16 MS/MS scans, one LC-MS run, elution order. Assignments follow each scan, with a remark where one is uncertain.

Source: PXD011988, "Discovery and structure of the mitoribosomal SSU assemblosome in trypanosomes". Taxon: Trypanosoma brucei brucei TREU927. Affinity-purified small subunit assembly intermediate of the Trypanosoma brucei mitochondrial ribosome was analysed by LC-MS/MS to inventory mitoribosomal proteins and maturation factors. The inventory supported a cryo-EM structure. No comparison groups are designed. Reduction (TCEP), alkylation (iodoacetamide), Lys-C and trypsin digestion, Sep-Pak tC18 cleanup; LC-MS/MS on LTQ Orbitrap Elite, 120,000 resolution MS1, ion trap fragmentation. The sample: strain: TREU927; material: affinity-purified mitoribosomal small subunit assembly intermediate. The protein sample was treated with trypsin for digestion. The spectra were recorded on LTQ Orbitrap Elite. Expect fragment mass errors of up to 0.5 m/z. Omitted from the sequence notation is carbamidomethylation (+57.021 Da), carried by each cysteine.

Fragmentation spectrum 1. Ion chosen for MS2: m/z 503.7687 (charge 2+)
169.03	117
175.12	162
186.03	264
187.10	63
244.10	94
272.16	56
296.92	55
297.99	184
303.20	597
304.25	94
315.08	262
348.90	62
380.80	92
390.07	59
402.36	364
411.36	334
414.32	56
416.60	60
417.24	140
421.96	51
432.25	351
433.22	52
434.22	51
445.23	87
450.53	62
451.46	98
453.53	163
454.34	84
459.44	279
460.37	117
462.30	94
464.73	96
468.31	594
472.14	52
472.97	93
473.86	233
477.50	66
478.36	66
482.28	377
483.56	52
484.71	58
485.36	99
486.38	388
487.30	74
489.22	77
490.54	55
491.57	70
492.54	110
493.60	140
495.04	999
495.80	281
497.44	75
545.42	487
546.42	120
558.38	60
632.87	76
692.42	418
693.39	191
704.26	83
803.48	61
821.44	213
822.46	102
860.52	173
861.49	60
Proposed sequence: ANEFLERK 0.99
Interpreted peaks:
169.03  b2-NH3
186.03  b2
303.20  y2
315.08  b3
411.36  y6++
414.32  y3-H2O
432.25  y3
433.22  y3 isotope
445.23  b4-NH3
462.30  b4
468.31  y7++
495.04  p-H2O++
545.42  y4
546.42  y4 isotope
558.38  b5-NH3
692.42  y5
693.39  y5 isotope
704.26  b6
803.48  y6-H2O
821.44  y6
822.46  y6 isotope
860.52  b7
861.49  b7 isotope

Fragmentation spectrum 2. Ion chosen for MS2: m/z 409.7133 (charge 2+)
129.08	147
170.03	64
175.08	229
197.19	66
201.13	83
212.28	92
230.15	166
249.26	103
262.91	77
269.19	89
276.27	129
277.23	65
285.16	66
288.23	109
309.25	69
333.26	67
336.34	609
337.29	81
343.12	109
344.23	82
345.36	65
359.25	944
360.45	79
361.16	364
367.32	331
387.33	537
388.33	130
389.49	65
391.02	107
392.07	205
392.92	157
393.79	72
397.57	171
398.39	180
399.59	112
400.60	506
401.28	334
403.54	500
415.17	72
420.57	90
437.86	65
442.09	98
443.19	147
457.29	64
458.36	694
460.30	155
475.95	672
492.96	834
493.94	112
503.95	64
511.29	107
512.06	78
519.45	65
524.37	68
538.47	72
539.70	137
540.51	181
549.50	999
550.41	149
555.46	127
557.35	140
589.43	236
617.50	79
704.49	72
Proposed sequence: M(+15.99)NPTALR 0.90
Interpreted peaks:
175.08  y1
288.23  y2
336.34  y6++
359.25  y3
360.45  y3 isotope
400.60  p-H2O++
442.09  b4-H2O
443.19  b4-NH3
460.30  y4
557.35  y5

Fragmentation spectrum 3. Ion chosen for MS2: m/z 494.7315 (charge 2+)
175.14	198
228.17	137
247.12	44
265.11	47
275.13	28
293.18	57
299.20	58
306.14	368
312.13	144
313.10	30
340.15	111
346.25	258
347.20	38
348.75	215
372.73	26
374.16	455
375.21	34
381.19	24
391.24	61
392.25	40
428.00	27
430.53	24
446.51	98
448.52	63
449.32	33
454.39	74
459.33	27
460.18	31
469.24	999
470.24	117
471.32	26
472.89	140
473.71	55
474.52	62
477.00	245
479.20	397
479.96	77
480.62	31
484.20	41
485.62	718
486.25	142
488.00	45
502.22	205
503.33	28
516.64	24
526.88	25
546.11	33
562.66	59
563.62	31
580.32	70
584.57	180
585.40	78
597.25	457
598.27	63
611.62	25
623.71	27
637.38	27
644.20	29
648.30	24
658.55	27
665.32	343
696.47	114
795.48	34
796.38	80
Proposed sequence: EYVQYMR 0.95
Interpreted peaks:
175.14  y1
265.11  a2
275.13  b2-H2O
293.18  b2
306.14  y2
348.75  y5++
374.16  b3-H2O
469.24  y3
470.24  y3 isotope
485.62  p-H2O++
502.22  b4-H2O
580.32  y4-NH3
597.25  y4
598.27  y4 isotope
665.32  b5-H2O
696.47  y5
796.38  b6-H2O

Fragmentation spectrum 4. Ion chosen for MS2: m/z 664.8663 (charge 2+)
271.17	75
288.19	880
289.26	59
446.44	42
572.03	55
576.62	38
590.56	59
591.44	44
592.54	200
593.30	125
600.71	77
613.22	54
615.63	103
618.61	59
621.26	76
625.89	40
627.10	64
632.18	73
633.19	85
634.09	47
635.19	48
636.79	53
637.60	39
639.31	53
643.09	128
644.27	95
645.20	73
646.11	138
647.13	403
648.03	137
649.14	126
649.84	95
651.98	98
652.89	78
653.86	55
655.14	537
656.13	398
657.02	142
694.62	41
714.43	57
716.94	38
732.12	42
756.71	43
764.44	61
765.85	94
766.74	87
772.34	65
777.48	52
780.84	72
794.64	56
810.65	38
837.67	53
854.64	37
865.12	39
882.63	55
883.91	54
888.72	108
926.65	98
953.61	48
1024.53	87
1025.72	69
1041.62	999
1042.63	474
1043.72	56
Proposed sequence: no peptide assigned

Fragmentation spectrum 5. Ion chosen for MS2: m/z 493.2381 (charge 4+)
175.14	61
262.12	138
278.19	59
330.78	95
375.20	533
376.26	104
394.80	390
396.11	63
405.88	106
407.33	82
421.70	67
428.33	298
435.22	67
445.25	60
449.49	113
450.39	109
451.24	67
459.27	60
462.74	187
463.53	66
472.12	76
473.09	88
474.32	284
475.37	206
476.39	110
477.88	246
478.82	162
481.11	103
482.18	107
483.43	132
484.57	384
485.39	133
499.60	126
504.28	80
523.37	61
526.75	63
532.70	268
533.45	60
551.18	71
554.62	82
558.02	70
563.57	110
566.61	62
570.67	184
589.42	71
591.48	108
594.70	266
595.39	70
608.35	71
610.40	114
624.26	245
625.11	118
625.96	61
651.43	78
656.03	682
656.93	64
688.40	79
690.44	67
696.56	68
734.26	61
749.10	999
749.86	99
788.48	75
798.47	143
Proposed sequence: SNTAEVGTMLMEMTVLSR 0.55 or anything else 0.45
Interpreted peaks:
175.14  y1
262.12  y2
375.20  y3
376.26  y3 isotope
474.32  y4
656.03  y11++
688.40  y6-H2O
734.26  y13++
749.10  b14++
798.47  b15++

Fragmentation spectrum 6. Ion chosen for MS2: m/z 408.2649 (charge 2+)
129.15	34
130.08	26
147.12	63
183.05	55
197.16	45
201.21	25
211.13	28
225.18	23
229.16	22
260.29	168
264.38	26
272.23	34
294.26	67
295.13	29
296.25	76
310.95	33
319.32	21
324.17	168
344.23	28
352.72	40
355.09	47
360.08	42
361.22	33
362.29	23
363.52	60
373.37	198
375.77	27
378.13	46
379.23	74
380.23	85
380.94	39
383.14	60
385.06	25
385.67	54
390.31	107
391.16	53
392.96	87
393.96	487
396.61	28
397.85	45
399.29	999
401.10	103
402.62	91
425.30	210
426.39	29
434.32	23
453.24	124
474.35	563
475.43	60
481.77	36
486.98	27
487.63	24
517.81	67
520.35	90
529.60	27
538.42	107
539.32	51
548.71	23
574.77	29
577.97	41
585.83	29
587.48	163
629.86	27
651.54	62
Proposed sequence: EVITLLK 0.95
Interpreted peaks:
129.15  y1-H2O
147.12  y1
201.21  a2
211.13  b2-H2O
229.16  b2
260.29  y2
324.17  b3-H2O
373.37  y3
399.29  p-H2O++
425.30  b4-H2O
426.39  b4-H2O isotope
474.35  y4
475.43  y4 isotope
538.42  b5-H2O
539.32  b5-H2O isotope
587.48  y5
651.54  b6-H2O

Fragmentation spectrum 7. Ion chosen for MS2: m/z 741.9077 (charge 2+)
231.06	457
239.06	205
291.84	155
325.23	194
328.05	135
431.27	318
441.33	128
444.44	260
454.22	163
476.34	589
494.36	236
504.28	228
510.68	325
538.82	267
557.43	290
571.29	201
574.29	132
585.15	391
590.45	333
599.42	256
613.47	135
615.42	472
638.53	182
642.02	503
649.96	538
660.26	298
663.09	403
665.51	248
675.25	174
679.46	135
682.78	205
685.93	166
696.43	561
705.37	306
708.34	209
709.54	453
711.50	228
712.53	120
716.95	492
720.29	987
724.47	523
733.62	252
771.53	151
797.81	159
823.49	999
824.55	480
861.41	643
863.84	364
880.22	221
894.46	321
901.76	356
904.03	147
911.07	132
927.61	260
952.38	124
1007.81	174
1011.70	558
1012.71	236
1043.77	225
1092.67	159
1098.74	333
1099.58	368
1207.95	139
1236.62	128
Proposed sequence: LATVSGMPHLLSTR 0.95
Interpreted peaks:
454.22  b5-H2O
476.34  y4
504.28  b10++
599.42  y11++
649.96  y12++
660.26  b7
823.49  y7
824.55  y7 isotope
894.46  b9
1011.70  y9
1012.71  y9 isotope
1092.67  a11
1098.74  y10

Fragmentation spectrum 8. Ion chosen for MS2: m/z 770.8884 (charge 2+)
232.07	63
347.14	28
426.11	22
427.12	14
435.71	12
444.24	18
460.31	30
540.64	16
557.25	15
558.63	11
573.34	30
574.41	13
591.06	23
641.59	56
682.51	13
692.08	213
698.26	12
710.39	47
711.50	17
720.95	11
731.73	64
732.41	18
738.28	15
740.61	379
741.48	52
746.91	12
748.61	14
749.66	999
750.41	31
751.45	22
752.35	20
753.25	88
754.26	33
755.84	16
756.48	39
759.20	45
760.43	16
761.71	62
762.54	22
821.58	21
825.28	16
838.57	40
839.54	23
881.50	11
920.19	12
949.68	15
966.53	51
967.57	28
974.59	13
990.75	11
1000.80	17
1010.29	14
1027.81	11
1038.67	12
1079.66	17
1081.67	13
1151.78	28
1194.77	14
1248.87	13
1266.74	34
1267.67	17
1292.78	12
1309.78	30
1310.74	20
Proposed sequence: no reliable match

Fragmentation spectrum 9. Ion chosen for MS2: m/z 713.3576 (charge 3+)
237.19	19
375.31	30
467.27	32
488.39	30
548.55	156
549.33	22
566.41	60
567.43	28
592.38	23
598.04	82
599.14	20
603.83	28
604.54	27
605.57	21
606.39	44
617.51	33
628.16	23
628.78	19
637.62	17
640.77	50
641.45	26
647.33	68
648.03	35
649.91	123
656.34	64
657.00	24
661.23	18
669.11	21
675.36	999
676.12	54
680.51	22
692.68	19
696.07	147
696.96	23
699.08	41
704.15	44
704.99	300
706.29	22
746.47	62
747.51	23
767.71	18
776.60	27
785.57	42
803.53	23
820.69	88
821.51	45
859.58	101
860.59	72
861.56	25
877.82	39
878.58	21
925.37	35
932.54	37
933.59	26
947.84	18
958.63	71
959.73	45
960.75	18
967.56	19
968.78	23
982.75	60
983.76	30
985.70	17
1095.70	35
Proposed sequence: no confident match

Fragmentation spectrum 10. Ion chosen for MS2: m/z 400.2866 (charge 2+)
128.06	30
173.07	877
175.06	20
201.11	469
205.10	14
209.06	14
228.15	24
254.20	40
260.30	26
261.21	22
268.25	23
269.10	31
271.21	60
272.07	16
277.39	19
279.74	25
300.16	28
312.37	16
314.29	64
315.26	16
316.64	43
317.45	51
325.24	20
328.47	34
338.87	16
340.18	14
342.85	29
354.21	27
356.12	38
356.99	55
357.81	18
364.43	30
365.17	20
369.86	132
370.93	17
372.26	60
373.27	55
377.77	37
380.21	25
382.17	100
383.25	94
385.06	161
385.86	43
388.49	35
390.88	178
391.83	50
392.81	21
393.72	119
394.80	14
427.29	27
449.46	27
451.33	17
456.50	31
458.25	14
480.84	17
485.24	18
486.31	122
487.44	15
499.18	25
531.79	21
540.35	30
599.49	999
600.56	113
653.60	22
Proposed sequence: SLLLLLK 0.90
Interpreted peaks:
173.07  a2
201.11  b2
260.30  y2
314.29  b3
373.27  y3
427.29  b4
486.31  y4
487.44  y4 isotope
540.35  b5
599.49  y5
600.56  y5 isotope

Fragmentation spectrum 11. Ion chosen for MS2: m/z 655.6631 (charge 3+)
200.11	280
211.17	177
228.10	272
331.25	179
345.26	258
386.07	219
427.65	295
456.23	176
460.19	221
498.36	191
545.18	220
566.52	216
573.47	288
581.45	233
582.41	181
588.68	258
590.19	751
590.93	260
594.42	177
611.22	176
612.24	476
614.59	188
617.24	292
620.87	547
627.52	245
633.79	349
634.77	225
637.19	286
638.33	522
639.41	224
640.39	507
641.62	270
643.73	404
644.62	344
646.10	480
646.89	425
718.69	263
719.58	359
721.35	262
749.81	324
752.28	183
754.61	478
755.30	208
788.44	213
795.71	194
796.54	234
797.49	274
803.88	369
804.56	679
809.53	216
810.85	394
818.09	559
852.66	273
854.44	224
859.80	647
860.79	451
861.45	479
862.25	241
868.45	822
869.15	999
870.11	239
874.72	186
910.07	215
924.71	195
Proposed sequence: no peptide assigned

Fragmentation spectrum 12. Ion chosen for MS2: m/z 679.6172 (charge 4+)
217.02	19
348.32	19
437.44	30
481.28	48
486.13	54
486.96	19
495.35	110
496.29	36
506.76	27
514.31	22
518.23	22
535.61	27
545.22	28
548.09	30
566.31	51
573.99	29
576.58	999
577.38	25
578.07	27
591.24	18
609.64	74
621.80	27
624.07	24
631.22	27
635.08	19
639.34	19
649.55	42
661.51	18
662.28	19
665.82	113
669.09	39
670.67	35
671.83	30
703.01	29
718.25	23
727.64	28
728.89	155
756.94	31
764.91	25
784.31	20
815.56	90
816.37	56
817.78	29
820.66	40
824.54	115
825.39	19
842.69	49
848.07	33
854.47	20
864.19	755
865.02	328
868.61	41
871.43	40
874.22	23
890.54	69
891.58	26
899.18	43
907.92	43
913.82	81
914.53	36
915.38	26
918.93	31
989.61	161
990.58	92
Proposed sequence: LVHDPSLQVPPELSACVEAVASLRK 0.90
Interpreted peaks:
495.35  b9++
576.58  y16+++
649.55  b6
756.94  b14++
815.56  y15++
864.19  y16++
890.54  b8
891.58  b8 isotope
913.82  y17++
989.61  b9
990.58  b9 isotope

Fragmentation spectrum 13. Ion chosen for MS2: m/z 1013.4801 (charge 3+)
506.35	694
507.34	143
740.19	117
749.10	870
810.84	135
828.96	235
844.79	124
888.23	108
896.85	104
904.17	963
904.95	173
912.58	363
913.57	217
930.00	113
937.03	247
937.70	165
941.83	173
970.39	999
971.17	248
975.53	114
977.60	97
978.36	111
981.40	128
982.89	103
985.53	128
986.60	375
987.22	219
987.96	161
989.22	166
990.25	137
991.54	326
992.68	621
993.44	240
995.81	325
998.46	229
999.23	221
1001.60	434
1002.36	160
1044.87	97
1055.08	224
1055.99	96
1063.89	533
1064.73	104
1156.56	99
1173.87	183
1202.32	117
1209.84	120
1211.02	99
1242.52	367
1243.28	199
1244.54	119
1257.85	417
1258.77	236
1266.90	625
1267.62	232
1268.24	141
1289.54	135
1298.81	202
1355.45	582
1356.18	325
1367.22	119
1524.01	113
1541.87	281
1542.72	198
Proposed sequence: not identified

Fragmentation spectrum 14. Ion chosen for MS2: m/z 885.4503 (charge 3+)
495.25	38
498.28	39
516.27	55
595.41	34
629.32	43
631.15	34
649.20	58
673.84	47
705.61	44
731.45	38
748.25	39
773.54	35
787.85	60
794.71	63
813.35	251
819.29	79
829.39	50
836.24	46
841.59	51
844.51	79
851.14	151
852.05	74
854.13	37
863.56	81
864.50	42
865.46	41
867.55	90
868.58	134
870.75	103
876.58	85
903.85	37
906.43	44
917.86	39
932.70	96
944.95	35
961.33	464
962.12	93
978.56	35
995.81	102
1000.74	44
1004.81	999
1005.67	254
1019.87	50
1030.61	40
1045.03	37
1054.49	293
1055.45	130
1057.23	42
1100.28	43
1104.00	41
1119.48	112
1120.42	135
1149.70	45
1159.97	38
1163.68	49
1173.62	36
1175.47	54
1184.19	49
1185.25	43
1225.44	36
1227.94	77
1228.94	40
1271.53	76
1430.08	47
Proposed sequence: LSSEMVSGYLQDLFQLGHITYPR 0.98
Interpreted peaks:
629.32  b6-H2O
851.14  y14++
906.43  b16++
932.70  y15++
961.33  y16++
995.81  y17-H2O++
1004.81  y17++
1054.49  y18++
1119.48  y19++
1184.19  y20++

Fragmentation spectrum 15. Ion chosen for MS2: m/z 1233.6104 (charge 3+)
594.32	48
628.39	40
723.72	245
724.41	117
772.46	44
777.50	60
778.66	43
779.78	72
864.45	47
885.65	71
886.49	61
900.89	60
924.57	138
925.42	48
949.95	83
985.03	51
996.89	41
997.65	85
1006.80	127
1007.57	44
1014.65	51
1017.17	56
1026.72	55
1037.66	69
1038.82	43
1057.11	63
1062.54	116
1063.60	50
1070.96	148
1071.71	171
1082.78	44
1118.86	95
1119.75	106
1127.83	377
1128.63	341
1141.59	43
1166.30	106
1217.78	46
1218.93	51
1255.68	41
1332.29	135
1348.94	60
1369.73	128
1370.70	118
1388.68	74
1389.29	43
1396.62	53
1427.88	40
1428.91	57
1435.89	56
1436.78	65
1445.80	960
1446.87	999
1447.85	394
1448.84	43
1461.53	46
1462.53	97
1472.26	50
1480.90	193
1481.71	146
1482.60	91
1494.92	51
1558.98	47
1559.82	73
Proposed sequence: TMEWIELHDVDPETMALELPPDVLFGPLEFSK 0.90
Interpreted peaks:
723.72  y13++
772.46  b6-H2O
777.50  y7
924.57  y8
925.42  y8 isotope
949.95  b16++
997.65  b17-H2O++
1006.80  b17++
1037.66  y9
1038.82  y9 isotope
1070.96  b18++
1118.86  b19-H2O++ or y10-H2O
1119.75  y10-NH3
1127.83  b19++
1348.94  y12
1369.73  b11
1370.70  b11 isotope
1427.88  y13-H2O
1445.80  y13
1558.98  y14

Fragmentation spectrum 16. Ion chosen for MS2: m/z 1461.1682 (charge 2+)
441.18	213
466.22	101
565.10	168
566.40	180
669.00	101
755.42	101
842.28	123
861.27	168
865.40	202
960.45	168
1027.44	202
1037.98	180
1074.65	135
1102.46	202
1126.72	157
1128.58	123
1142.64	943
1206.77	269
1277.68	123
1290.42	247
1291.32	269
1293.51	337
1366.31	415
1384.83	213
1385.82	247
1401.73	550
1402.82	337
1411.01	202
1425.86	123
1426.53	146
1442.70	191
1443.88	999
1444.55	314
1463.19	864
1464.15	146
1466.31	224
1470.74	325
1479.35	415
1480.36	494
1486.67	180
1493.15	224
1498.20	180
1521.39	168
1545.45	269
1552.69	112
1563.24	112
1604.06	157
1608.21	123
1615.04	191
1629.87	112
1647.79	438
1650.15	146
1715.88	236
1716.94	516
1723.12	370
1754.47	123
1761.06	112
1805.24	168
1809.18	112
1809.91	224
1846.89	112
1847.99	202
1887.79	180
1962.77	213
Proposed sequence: unidentified